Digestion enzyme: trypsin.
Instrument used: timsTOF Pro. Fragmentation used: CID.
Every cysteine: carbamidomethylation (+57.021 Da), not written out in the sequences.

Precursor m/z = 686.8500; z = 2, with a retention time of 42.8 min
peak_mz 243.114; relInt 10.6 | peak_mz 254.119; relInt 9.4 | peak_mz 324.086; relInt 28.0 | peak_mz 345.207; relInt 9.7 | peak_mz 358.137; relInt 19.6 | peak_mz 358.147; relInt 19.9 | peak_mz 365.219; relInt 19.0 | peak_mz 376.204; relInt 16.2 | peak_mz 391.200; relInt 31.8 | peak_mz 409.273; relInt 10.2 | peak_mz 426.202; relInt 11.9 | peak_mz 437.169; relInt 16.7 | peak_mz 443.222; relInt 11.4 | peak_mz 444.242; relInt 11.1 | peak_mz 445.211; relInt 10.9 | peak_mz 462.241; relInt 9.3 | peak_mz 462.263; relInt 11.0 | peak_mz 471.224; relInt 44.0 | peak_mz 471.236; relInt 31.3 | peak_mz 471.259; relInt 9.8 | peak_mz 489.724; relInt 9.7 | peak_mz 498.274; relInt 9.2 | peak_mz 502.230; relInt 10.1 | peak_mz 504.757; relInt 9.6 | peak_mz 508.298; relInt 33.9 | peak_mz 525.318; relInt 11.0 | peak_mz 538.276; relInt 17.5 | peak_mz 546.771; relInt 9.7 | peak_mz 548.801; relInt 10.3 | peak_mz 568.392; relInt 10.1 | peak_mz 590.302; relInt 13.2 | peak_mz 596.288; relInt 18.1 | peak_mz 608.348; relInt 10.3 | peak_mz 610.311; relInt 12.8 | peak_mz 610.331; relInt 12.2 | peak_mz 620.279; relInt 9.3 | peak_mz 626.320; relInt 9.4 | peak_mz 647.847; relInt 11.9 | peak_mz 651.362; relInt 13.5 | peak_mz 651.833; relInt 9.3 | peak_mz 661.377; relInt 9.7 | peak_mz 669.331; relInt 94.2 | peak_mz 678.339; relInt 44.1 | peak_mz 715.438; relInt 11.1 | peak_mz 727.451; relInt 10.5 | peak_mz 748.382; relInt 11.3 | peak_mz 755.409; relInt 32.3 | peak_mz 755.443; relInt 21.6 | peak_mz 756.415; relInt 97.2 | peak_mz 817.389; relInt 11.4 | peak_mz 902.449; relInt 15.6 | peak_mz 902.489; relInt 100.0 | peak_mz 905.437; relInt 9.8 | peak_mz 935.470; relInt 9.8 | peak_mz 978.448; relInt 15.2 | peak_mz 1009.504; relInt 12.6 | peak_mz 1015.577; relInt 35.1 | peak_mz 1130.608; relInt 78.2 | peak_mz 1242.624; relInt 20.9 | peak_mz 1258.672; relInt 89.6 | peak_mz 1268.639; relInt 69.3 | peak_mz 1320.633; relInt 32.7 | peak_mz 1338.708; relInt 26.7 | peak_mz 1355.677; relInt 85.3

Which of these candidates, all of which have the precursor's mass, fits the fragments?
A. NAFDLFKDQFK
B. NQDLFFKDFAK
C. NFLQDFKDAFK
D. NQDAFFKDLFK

It's B: NQDLFFKDFAK.

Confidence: 99%
Peak assignments: 243.114 -> b2, 358.137 -> b3, 365.219 -> y3, 391.200 -> internal FKD, 443.222 -> y7-NH3^2, 462.241 -> y4-H2O, 471.224 -> b4, 504.757 -> b8^2, 508.298 -> y8^2, 538.276 -> internal FFKD, 608.348 -> y5, 678.339 -> p-NH3^2, 755.409 -> y6, 902.489 -> y7, 1015.577 -> y8, 1130.608 -> y9, 1258.672 -> y10